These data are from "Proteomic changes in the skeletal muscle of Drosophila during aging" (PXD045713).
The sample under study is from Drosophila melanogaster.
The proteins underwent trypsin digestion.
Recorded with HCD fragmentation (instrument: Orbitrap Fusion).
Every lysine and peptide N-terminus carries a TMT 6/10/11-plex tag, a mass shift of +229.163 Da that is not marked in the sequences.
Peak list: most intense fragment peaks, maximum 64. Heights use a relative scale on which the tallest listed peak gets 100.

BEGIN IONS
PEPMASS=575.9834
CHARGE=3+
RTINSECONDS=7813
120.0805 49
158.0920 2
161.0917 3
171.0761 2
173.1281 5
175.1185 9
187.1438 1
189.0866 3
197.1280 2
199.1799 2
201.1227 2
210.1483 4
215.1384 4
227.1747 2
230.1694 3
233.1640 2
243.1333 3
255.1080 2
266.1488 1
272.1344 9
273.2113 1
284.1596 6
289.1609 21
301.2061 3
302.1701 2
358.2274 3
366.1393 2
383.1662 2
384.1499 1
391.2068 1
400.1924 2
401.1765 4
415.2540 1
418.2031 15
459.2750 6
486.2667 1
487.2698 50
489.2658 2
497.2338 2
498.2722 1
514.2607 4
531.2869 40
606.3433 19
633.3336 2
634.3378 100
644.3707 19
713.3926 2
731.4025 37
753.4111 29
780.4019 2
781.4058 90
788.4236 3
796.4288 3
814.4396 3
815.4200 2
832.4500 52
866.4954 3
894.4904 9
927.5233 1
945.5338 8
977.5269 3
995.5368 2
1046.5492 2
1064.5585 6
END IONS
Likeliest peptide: AGEFFITSILENR, probability 99%
Calculated mass: 1724.9300 Da
Error: -1.0 ppm
Share of listed intensity explained: 95%
Measured neutral mass: 1724.928 Da
Residues the ladder does not order: none
Fragment assignments:
immonium F 120.0805
y1-NH3 158.0920
TS-CO internal 161.0917
TS-H2O internal 171.0761
SI-CO internal 173.1281
y1 175.1185
IT-CO internal 187.1438
TS internal 189.0866
IT-H2O internal 197.1280
IL-CO internal 199.1799
SI internal 201.1227
IT internal 215.1384
IL internal 227.1747
whole tag 230.1694
LE internal 243.1333
y4++ 266.1488
y2-NH3 272.1344
a1 273.2113
ITS-H2O internal 284.1596
y2 289.1609
b1 301.2061
ITS internal 302.1701
b2 358.2274
y3-H2O 400.1924
y3-NH3 401.1765
ITSI internal 415.2540
y3 418.2031
a3 459.2750
b3 487.2698
y4-NH3 514.2607
y4 531.2869
a4 606.3433
b4 634.3378
y5 644.3707
y6-H2O 713.3926
y6 731.4025
a5 753.4111
b5 781.4058
y7-H2O 814.4396
y7-NH3 815.4200
y7 832.4500
a6 866.4954
b6 894.4904
y8-H2O 927.5233
y8 945.5338
b7-H2O 977.5269
b7 995.5368
b8-H2O 1064.5585